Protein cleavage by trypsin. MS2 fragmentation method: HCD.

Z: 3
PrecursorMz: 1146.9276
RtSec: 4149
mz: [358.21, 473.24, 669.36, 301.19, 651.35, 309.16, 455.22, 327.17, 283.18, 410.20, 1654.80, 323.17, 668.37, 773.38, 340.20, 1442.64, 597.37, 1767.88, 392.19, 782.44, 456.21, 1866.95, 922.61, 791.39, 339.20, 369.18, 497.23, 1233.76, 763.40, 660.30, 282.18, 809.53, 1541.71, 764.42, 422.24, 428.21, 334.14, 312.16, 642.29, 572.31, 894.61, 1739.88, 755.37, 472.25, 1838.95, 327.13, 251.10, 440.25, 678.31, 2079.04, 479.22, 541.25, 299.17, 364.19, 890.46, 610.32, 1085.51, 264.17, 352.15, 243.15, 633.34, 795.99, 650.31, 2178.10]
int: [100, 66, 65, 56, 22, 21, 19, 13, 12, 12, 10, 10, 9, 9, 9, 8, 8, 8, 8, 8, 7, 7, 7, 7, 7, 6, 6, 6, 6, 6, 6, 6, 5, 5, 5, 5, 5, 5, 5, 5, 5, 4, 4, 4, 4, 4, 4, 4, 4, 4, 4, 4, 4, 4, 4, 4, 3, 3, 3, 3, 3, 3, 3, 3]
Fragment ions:
251.10: int SY
264.17: b(3)-H2O
282.18: b(3)
283.18: y(3)-H2O
301.19: y(3)
312.16: int PVN[Deamidated]
327.13: int N[Deamidated]GPG
327.17: int PAGT
334.14: int TSY-H2O
339.20: b(4)
340.20: y(4)-H2O
352.15: int TSY
358.21: y(4)
364.19: int SYL
369.18: int PVN[Deamidated]G
422.24: b(5)-H2O
428.21: int PAGTT
440.25: b(5)
473.24: y(5)
572.31: y(6)
610.32: b(7)-H2O
669.36: y(7)
763.40: a(8)
773.38: b(8)-H2O
782.44: y(8)
791.39: b(8)
795.99: y(15) 2+
Proposed sequence: LPAGTTSYLVNQDDEEDLRLVDLVIPVN[Deamidated]GPGK, 90%
Modified residues: deamidation on N28
Chemical formula: C151H244N38O53
Calculated mass: 3437.7566 Da
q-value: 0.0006
Measured neutral mass: 3437.761 Da
Residues the ladder does not order: L1-A3, T6-Y8, L9-D17, L18-V24, P30-K32